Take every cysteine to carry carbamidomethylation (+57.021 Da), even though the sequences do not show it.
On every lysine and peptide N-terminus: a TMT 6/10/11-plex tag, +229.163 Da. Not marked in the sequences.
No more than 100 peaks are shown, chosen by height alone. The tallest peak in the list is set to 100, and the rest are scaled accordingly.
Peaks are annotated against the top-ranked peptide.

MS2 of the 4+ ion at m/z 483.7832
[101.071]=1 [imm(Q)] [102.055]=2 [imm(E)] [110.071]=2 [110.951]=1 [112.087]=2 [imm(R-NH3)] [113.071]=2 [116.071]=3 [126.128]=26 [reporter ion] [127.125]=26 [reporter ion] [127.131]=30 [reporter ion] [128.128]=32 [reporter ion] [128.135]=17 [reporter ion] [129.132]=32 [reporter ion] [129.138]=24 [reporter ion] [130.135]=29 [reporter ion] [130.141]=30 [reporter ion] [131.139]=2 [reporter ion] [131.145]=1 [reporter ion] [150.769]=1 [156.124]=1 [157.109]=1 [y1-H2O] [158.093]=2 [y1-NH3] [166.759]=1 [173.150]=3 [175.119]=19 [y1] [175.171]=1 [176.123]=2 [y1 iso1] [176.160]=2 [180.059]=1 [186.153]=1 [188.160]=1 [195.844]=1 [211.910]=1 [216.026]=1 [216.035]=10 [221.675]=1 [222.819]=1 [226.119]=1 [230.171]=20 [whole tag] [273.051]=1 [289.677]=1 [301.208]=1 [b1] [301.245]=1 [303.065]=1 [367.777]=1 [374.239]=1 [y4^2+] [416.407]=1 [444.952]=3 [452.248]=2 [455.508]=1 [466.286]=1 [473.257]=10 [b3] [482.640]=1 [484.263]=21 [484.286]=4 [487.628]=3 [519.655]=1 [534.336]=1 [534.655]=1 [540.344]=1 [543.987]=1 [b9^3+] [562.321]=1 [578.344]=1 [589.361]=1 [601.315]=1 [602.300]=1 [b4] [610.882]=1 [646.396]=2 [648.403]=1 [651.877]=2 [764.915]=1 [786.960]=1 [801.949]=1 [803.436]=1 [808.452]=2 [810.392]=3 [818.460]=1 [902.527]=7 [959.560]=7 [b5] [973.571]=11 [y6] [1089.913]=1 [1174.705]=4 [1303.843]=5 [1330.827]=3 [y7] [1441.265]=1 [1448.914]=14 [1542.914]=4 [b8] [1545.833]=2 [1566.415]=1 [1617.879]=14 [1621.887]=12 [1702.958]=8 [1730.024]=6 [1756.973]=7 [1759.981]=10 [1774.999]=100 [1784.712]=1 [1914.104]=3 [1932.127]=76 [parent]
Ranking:
1. AGDEKPEKSQR	90%
PTMs: only the fixed ones | Error: -0.4 ppm | Explained intensity: 58% | Cleavages seen: 8 of 10 | Taxon: Homo sapiens | Precursor neutral mass: 1931.104 Da | Residues whose order the peaks leave open: G2-D3, P6-E7

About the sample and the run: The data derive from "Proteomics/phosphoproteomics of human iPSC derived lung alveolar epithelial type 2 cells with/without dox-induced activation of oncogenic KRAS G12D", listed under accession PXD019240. This sample is of Homo sapiens origin. Sample conditions: strain: iPSC line with NKX2-1 GFP and SFTPC tdTomato reporters; material: iPSC-derived alveolar epithelial type 2 cells; genotype: doxycycline-inducible KRAS G12D in AAVS1; extract: whole proteome; tmt mix: doxycycline vs vehicle. The proteins underwent trypsin digestion. Instrument used: Q Exactive HF-X. Fragment peaks have been charge-reduced to 1+ wherever their charge could be determined.